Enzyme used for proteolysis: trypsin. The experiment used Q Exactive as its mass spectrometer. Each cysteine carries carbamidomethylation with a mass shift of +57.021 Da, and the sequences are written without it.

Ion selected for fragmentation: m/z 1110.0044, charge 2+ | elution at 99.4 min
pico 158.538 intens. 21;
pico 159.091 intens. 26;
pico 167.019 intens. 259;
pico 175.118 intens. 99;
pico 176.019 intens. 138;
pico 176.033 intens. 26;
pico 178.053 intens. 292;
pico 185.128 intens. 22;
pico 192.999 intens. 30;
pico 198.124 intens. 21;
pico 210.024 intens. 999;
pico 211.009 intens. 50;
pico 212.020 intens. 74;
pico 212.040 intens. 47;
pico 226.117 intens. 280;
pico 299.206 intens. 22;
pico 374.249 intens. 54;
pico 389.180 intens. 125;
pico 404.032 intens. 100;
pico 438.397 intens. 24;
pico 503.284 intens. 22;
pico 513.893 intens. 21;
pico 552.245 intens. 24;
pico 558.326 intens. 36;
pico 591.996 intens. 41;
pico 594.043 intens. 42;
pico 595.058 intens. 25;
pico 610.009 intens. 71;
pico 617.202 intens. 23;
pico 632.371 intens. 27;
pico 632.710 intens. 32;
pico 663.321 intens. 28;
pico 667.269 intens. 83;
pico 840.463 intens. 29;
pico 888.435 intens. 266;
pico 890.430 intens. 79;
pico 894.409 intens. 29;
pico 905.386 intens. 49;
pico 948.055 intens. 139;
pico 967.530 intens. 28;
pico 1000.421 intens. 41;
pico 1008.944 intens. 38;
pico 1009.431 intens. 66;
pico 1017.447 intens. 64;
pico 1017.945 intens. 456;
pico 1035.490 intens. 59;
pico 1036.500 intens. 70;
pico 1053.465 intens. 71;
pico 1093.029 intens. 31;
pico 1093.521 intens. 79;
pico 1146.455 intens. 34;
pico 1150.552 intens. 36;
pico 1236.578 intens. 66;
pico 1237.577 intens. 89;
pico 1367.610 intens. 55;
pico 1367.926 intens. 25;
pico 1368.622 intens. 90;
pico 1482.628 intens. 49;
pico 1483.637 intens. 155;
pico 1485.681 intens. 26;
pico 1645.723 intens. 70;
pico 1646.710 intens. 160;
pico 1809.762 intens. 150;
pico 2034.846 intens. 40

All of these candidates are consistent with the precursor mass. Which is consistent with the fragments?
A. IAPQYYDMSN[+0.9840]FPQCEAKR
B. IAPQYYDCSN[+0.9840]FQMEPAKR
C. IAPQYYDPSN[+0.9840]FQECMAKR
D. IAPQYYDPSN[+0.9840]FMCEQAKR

A = IAPQYYDMSN[+0.9840]FPQCEAKR.

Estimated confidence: 90%
Peaks accounted for:
* 175.118 = y1
* 374.249 = y3
* 503.284 = y4
* 663.321 = y5
* 888.435 = y7
* 1035.490 = y8
* 1150.552 = y9
* 1237.577 = y10
* 1368.622 = y11
* 1483.637 = y12
* 1646.710 = y13
* 1809.762 = y14
* 905.386 = y14++
* 2034.846 = y16
* 1017.945 = y16++
* 1053.465 = y17++
* 185.128 = b2
* 1008.944 = y16-H2O++
* 1009.431 = y16-NH3++
* 389.180 = int(PQY)
* 552.245 = int(PQYY)
* 1036.500 = y8 13C